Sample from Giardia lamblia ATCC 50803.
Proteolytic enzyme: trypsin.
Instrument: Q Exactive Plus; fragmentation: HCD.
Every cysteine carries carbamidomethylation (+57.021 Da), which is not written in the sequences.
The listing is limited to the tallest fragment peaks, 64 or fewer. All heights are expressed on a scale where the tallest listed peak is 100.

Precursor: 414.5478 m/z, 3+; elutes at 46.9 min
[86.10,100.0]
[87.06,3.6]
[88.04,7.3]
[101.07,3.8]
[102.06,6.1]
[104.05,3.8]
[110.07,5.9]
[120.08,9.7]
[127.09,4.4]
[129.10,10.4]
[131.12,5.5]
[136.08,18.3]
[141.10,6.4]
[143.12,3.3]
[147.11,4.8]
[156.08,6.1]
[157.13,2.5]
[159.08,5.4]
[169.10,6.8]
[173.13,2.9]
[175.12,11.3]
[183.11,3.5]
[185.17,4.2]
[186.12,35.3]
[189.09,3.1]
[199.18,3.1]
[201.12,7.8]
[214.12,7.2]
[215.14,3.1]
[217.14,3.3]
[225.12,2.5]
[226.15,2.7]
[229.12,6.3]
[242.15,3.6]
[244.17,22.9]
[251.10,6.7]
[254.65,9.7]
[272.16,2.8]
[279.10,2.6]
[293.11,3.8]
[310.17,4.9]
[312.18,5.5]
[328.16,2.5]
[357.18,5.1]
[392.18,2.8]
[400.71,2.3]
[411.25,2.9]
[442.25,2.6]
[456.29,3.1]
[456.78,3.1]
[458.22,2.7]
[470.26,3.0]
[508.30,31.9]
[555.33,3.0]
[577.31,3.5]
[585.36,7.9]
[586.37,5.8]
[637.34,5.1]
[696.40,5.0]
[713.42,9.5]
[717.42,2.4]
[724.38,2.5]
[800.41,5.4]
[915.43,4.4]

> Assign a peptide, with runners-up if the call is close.
NVLDYEPVHR (confident)

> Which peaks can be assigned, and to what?
imm. L/I (86.10); a1 (87.06); imm. D (88.04); imm. E (102.06); imm. H (110.07); imm. Y (136.08); y1 (175.12); a2 (186.12); LD-28 internal (201.12); b2 (214.12); LD internal (229.12); DY-28 internal (251.10); y4(2+) (254.65); DY internal (279.10); YE internal (293.11); y5-18(2+) (310.17); y2 (312.18); LDY internal (392.18); y6(2+) (400.71); y3 (411.25); y7(2+) (458.22); y4 (508.30); y5 (637.34); y6 (800.41); y7 (915.43)
Looks chimeric with: IQDLLPK, 2+, precursor 413.76. Ions: y1 (147.11); b2 (242.15); y2 (244.17); b3 (357.18); b4 (470.26); y5 (585.36); y6 (713.42)